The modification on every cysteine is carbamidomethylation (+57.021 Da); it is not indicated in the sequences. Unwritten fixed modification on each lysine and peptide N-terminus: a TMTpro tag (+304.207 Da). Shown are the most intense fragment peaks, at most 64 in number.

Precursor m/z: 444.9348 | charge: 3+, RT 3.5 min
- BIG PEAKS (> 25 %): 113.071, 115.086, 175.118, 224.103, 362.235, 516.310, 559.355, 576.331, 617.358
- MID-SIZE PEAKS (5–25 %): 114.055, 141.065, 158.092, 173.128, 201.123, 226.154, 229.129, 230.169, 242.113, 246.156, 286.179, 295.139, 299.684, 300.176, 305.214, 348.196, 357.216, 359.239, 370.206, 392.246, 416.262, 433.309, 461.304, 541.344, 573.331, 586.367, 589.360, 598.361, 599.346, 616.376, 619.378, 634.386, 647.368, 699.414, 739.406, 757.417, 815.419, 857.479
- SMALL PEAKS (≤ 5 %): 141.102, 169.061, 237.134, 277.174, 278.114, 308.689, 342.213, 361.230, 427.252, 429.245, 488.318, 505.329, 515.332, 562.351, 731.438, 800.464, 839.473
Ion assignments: 158.092 (y1-NH3) | 175.118 (y1) | 305.214 (intact tag) | 392.246 (b1) | 416.262 (y3) | 505.329 (b2) | 515.332 (y4) | 562.351 (b3) | 586.367 (y5) | 619.378 (b4) | 800.464 (b6-H2O)
Best candidate: SLGGQAVQIR
ID confidence: highly likely
Modified residues: only the fixed ones | Monoisotopic mass: 1331.7846 Da | Cleavages seen: 8 of 9 | Species: Homo sapiens | Measured neutral mass: 1331.783 Da | Stretches of unproven order: Q8-I9

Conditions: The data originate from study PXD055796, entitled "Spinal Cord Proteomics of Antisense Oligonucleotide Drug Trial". Species: Homo sapiens. The sample: run type: fraction series; material: spinal cord tissue; extract: high-pH reversed-phase peptide fraction; fraction: 86. The peptides come from proteins digested with trypsin. Instrument: Orbitrap Astral (fragmentation by HCD).